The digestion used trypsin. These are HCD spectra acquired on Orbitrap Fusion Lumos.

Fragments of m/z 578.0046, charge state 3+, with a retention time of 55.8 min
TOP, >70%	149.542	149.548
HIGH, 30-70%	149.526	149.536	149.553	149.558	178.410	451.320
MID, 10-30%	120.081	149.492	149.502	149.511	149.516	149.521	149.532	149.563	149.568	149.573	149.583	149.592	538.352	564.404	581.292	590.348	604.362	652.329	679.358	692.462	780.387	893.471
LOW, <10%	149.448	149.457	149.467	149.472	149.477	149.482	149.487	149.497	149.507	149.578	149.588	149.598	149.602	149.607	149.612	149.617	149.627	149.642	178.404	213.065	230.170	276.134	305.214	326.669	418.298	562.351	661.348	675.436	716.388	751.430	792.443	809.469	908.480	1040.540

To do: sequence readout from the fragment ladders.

The precursor sits at m/z 578.0046 with charge 3+, so the neutral mass is 1730.992 Da.

y series, C-terminal end first, starting from the mass of water plus a proton (19.018):
y1 451.320: +432.302 = K(+304.21)
y2 564.404: +113.084 = L/I
y3 692.462: +128.058 = Q
Last y -> MH+ (whole peptide): 1039.54 = residues not identified by this step

In the b series, reading runs from the N-terminus and begins at a proton (1.007):
b2 581.292: +580.285 = a gap consistent with E + M(+15.99), after taking off the terminal +304.21
b3 652.329: +71.037 = A
b4 780.387: +128.058 = Q
b5 893.471: +113.084 = L/I
b6 1040.540: +147.069 = F
From the last b ion to the whole peptide (MH+ - H2O): 673.45 = residues not identified by this step

The steps fix [gap 580.285]AQLFQLK(+304.21), where a mass stands for residues that they leave open. Mass does not tell L from I, so L stands for either.

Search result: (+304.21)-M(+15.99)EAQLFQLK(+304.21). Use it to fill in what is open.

580.285 = (+304.21)-M(+15.99)E (calculated 580.285)
Calculated mass 1730.989 Da; observed 1730.992 Da.

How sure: firm
Fragment ions:
451.320  y1
564.404  y2
692.462  y3
581.292  b2
652.329  b3
780.387  b4
893.471  b5
1040.540  b6
675.436  y3-NH3
716.388  b4-CH4SO
120.081  F immonium
305.214  whole tag